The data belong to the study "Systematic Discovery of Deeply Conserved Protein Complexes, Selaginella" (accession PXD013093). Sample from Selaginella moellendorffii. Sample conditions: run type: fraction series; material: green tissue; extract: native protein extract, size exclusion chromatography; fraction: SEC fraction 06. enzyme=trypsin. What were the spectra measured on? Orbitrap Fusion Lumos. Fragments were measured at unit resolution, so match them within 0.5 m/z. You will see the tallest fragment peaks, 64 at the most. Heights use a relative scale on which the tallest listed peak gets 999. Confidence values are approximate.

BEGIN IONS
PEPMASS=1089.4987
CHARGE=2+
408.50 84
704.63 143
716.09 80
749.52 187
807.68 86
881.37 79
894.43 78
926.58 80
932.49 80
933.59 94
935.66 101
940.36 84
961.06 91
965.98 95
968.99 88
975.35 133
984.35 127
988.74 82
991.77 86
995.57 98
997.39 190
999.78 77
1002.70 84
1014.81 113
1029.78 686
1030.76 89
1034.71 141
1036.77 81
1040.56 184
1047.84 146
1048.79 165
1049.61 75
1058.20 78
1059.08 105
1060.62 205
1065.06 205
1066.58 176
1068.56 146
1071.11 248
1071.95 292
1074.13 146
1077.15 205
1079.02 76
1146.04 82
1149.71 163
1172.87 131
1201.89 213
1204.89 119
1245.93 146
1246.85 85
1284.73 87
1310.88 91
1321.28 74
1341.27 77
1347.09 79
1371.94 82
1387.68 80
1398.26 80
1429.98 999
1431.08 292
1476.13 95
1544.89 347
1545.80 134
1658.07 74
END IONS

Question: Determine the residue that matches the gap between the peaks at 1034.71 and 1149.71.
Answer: Measured gap 115.00 versus residue mass 115.03: a match to aspartate (D).

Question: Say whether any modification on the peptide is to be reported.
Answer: No modification to report.

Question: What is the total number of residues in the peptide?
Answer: Length: 19 residues.

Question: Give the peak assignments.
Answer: y6 = 704.63, y9 +PDL = 1029.78, y11 +GD = 1201.89, y13 +PM = 1429.98, y14 +D = 1544.89, y15 +L = 1658.07, b3 +YED = 408.50, b6 +LLD = 749.52, b9 +PMG = 1034.71, b10 +D = 1149.71, y9 iso1 = 1030.76, y13 iso1 = 1431.08, y14 iso1 = 1545.80

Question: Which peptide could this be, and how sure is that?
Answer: {"YEDLLDPMGDPDLEEALSR": "very strong"}

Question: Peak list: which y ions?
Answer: y6, y9, y11, y13, y14 and y15.

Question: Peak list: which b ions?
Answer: b3, b6, b9 and b10.

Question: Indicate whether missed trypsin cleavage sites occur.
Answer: None.

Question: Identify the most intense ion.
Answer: The signal at m/z 1429.98 is annotated y13: the last 13 residues (PMGDPDLEEALSR), charge 1+.